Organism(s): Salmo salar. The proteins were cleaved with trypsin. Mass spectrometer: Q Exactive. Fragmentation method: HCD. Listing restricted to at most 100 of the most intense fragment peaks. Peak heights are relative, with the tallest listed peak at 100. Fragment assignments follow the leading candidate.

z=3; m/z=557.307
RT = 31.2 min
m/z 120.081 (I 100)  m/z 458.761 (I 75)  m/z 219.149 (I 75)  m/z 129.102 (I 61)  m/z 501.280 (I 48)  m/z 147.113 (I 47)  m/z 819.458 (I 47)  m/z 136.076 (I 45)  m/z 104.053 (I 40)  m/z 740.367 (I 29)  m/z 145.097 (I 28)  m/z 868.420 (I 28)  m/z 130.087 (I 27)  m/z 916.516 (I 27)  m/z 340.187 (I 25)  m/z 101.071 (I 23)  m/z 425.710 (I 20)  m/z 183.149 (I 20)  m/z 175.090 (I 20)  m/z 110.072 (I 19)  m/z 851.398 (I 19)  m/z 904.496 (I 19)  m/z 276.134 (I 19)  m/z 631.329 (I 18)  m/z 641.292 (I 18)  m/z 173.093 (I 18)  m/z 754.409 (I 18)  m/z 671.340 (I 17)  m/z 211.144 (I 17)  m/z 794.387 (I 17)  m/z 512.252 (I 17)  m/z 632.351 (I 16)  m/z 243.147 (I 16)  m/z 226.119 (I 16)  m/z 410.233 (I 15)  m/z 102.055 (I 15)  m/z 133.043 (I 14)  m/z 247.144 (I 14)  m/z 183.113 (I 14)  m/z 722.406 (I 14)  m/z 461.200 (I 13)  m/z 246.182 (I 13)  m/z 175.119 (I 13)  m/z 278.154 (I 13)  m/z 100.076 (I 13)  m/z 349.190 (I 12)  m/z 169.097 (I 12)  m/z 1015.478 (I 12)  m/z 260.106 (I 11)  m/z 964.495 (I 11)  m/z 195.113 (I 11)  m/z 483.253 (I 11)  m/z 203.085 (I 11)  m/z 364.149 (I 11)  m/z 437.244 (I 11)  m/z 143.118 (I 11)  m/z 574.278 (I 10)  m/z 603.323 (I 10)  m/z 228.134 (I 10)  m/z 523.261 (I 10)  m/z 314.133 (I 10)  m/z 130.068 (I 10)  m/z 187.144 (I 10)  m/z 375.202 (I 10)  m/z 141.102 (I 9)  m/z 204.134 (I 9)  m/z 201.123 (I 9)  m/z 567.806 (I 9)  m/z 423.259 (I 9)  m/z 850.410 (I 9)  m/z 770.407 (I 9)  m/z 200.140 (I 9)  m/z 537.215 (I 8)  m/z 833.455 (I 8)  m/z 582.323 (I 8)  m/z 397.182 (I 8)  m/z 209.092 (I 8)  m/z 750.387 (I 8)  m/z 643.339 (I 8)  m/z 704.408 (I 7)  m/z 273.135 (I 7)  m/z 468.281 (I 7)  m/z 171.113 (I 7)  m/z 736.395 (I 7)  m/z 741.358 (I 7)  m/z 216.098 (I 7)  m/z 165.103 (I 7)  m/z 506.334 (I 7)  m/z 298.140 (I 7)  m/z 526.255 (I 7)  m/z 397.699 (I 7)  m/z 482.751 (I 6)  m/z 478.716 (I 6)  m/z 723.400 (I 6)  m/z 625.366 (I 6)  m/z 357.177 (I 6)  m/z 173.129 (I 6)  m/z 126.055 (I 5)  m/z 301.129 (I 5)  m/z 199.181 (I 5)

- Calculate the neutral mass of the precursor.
  1668.899 Da, found by subtracting 1.00728 from the m/z and multiplying the difference by 3.

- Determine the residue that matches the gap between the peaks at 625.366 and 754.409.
  The residue mass of glutamate (E) is 129.043, which matches the gap of 129.043.

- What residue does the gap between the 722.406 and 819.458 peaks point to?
  Measured gap 97.052 versus residue mass 97.053: a match to proline (P).

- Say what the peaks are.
  y1+ 147.113; y2+ 246.182; y4+ 506.334; y6+ 722.406; y7+ 819.458; y7++ 410.233; y8+ 916.516; y8++ 458.761; b2+ 173.093; b6+ 625.366; b7+ 754.409; y1-H2O+ 129.102; y1-NH3+ 130.087; b7-H2O+ 736.395; b8-H2O+ 833.455; b11-NH3++ 574.278; a2+ 145.097; internal PSE 314.133; internal PLE 340.187; internal SEF 364.149; internal PSEF 461.200; internal KPLE 468.281; internal PPSEFI 671.340; Imm-E 102.055; Imm-F 120.081

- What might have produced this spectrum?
  ATNKPLEPPSEFIVK - 99%